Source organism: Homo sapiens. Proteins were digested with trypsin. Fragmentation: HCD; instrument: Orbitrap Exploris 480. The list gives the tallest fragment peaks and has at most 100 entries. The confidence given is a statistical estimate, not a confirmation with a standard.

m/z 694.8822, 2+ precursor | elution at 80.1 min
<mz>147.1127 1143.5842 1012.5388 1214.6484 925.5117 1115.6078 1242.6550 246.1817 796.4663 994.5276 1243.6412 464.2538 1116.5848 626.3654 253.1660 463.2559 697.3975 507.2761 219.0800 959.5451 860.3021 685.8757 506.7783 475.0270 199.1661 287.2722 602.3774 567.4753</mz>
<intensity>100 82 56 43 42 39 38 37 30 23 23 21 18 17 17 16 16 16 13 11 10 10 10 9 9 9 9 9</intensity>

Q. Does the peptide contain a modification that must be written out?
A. Modifications to report: none.

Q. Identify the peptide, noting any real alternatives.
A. {"LRVQEAVESMVK": "near certain"}

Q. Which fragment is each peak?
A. 147.1127 is y1, 246.1817 is y2, 464.2538 is y4, 626.3654 is b5, 697.3975 is b6, 796.4663 is b7, 925.5117 is b8, 463.2559 is b8++, 1012.5388 is b9, 506.7783 is b9++, 1143.5842 is b10, 1242.6550 is b11, 253.1660 is b2-NH3, 994.5276 is b9-H2O, 685.8757 is parent-H2O++, 219.0800 is SM internal

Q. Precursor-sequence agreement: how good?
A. That is an error of +0.4 ppm, since the calculated m/z is 694.8819.